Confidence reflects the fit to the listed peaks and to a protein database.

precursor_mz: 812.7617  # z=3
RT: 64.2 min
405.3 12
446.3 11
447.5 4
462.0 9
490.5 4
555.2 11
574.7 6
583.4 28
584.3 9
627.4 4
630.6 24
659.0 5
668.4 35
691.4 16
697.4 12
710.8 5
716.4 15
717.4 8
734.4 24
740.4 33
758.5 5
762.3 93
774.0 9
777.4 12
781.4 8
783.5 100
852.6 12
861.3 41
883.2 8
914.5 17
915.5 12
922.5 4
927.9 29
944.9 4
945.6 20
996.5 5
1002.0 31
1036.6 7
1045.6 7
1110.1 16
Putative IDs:
1. (+229.16)-TDHPEIGEGK(+229.16)PTPALSEEA | 99%
Explained intensity: 76%
Backbone bonds with an ion: 11 of 18
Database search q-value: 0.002
Organism: Homo sapiens
Measured neutral mass: 2435.263 Da
Termini: one end was not made by the enzyme
Order not shown by the fragments: T1-D2, P4-E5, E8-K10, P11-T12, P13-A14, S16-E17
Ions assigned: 783.5 (b18 3+) | 762.3 (b10 2+) | 861.3 (b12 2+) | 668.4 (b15 3+) | 740.4 (b17 3+) | 1002.0 (b15 2+) | 927.9 (y16 2+) | 583.4 (b3 or b9 2+) | 630.6 (b14 3+) | 914.5 (y9) | 716.4 (y7) | 915.5 (y9 M+1) | 405.3 (b5 2+) | 446.3 (b2) | 555.2 (b8 2+ or a3) | 462.0 (b6 2+) | 781.4 (a5) | 717.4 (y7 M+1) | 996.5 (y17 2+) | 627.4 (y10-H2O 2+) | 447.5 (b2 M+1) | 490.5 (b7 2+) | 944.9 (b14 2+) | 922.5 (b6)

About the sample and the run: The biological source of the sample is Homo sapiens. Recorded for this sample: run type: fraction series; strain: Jurkat; material: cells; health: T-cell acute lymphoblastic leukemia cell line; time: 4 hours; tmt channels: vehicle (DMSO) x3, ALV1 1 µM, ALV2 1 µM; fraction: 8. The digesting enzyme was trypsin. Fragmentation: CID; instrument: Orbitrap Fusion Lumos. Low-resolution MS/MS; allow 0.5 m/z on fragment masses.